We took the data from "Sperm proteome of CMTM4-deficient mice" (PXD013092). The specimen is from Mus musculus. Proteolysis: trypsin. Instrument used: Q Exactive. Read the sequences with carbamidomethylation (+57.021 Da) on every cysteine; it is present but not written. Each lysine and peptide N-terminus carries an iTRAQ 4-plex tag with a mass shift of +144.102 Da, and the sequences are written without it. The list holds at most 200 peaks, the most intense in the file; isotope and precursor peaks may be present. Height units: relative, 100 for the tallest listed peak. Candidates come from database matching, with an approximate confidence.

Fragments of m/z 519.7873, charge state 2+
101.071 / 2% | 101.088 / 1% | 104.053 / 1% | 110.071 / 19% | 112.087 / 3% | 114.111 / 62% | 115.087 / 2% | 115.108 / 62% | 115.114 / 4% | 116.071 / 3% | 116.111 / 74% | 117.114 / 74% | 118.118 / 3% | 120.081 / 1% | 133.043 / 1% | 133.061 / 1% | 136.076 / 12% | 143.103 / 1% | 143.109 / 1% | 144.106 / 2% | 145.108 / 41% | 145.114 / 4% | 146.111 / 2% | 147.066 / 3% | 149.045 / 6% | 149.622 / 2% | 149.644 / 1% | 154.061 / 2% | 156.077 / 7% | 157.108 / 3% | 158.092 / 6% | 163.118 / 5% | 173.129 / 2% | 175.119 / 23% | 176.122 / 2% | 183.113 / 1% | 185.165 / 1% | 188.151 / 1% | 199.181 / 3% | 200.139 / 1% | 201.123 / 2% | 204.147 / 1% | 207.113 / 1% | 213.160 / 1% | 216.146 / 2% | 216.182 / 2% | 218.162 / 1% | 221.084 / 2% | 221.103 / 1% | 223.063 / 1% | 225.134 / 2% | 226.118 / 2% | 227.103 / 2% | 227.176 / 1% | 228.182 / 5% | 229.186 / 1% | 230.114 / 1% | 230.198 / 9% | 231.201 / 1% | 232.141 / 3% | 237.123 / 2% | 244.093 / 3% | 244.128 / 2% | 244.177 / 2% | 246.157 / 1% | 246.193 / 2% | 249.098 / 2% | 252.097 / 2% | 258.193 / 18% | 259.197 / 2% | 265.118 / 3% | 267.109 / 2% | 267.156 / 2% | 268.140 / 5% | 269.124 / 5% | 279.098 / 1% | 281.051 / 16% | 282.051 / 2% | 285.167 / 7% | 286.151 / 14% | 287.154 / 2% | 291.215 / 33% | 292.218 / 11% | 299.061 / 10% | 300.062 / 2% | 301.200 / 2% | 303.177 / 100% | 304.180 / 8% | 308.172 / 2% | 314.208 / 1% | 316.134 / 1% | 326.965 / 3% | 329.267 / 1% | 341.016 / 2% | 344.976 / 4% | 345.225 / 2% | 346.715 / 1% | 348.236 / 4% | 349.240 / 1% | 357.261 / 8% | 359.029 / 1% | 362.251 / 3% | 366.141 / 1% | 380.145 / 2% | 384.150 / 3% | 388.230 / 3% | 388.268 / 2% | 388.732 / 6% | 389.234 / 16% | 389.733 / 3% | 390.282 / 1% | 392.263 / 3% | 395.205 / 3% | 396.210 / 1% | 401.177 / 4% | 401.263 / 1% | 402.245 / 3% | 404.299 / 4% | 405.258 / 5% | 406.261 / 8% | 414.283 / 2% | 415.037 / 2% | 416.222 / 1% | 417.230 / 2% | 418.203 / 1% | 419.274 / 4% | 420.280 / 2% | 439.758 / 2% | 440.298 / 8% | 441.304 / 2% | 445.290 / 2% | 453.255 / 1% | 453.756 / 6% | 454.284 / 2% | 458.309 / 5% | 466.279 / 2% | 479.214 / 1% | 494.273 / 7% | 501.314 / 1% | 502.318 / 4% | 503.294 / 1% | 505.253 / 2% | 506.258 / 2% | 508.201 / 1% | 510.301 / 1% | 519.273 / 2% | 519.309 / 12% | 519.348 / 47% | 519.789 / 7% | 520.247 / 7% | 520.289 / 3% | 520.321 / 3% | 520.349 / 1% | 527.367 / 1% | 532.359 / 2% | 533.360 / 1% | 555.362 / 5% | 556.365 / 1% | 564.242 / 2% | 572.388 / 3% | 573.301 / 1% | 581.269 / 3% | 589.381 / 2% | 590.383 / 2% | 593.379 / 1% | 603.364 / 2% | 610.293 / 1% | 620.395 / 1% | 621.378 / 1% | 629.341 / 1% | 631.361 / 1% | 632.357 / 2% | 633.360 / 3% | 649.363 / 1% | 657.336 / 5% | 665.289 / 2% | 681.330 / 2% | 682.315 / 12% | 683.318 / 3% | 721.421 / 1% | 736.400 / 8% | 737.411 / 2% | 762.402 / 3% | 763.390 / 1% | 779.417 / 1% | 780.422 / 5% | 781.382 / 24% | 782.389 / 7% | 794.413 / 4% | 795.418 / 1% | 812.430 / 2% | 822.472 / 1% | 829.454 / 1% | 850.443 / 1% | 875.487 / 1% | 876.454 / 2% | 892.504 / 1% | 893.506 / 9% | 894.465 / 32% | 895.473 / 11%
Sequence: IVTYDQR
ID confidence: very high
Formula: C43[13C]3H75N12[15N]O14 | Precursor mass error: -2.6 ppm | Share of listed intensity explained: 54% | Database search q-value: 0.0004 | Source protein: Cilia- and flagella-associated protein 43 (Cfap43, E9Q7R9) | Protein positions: 495-501
Annotated peaks:
ion	m/z
y1	175.119
y2	303.177
y3	418.203
y4	581.269
y5	682.315
y6	781.382
b1	258.193
b2	357.261
b3	458.309
b4	621.378
b5	736.400
y1-H2O	157.108
y1-NH3	158.092
y2-H2O	285.167
y2-NH3	286.151
y3-NH3	401.177
y4-NH3	564.242
y5-NH3	665.289
b3-H2O	440.298
b4-H2O	603.364
a1	230.198
a2	329.267
a4	593.379
precursor^2	519.789
int TYD	380.145
int VTYD	479.214
int TYDQ	508.201
imm. Q	101.071
imm. R-NH3	112.087
imm. Y	136.076
intact tag	145.108
reporter	114.111
reporter	115.108
reporter	115.114
reporter	116.111
reporter	117.114
reporter+i	118.118
intact tag+i	146.111
y1+i	176.122
a1+i	231.201
b1+i	259.197
y2-NH3+i	287.154
y2+i	304.180
b3-H2O+i	441.304
precursor^2+i	520.289
y5+i	683.318
y6+i	782.389